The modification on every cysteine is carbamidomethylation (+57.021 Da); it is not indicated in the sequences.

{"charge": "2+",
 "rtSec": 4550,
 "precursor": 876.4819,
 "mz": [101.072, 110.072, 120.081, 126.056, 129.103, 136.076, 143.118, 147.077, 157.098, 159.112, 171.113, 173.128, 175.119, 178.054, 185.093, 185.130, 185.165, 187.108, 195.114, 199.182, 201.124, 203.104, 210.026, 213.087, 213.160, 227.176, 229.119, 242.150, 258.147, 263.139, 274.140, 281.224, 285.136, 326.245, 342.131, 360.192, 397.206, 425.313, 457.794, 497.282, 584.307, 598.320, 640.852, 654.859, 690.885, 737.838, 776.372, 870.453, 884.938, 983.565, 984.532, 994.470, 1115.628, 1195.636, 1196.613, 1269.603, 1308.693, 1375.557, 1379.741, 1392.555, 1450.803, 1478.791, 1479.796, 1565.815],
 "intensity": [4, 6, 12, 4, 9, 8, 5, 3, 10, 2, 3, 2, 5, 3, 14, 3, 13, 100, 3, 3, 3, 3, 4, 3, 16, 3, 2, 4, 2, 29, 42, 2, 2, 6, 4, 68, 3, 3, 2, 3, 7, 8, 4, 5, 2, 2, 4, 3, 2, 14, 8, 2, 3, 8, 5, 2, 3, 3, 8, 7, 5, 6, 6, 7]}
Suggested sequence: IVLVSAREDPDLAVSPA [confident, 99%]
Modifications: none | Molecular formula: C77H130N20O26 | Matched intensity: 51% | Bonds covered: 9 of 16 | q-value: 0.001 | Termini: one end was not made by the enzyme
What each peak is:
mz,ion
143.12,int. AV-CO
157.10,int. SP-CO
171.11,int. AV
185.09,int. SP
185.13,int. LA
185.17,a(2)+
187.11,y(2)+
201.12,int. DL-CO
213.09,int. DP
213.16,b(2)+
229.12,int. DL
258.15,int. VSA
274.14,y(3)+
326.25,b(3)+
342.13,int. EDP
397.21,int. PDLA
425.31,b(4)+
598.32,b(11)++
654.86,b(12)++
983.57,b(9)+
1195.64,b(11)+
1379.74,b(13)+

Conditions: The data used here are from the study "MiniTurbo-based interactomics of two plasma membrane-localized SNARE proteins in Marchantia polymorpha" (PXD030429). The origin of the sample is Marchantia polymorpha. Digested with trypsin. The fragmentation method was HCD, and the measurements were made on Q Exactive.